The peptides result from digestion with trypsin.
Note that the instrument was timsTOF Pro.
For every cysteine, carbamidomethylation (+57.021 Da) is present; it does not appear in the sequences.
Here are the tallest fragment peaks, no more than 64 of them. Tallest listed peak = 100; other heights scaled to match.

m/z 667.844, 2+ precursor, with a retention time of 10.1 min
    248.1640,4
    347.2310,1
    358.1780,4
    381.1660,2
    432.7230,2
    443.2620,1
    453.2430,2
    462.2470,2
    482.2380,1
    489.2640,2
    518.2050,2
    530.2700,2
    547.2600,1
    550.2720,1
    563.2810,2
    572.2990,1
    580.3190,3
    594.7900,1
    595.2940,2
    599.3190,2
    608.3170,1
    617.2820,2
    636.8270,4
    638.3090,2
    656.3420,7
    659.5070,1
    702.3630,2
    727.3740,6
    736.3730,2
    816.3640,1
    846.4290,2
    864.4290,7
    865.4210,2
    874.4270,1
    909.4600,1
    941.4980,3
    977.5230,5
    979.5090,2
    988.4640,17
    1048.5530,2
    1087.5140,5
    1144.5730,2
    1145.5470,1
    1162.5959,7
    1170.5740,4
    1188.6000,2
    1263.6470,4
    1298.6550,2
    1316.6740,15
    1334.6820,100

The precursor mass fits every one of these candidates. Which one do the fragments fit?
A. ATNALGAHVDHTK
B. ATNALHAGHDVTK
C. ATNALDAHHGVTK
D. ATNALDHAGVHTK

B
How many b and y ions does each candidate match? 13 for A, 19 for B, 13 for C and 11 for D.

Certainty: almost certain
Assignments: 248.1640 = y2, 347.2310 = y3, 358.1780 = b4, 432.7230 = y8++, 453.2430 = b5-H2O, 462.2470 = y4, 489.2640 = y9++, 580.3190 = a6, 594.7900 = b12++, 599.3190 = y5, 608.3170 = b6, 656.3420 = y6, 727.3740 = y7, 736.3730 = b8, 846.4290 = y8-H2O, 864.4290 = y8, 977.5230 = y9, 988.4640 = b10, 1048.5530 = y10, 1087.5140 = b11, 1144.5730 = y11-H2O, 1145.5470 = y11-NH3, 1162.5959 = y11, 1170.5740 = b12-H2O, 1263.6470 = y12, 1334.6820 = prec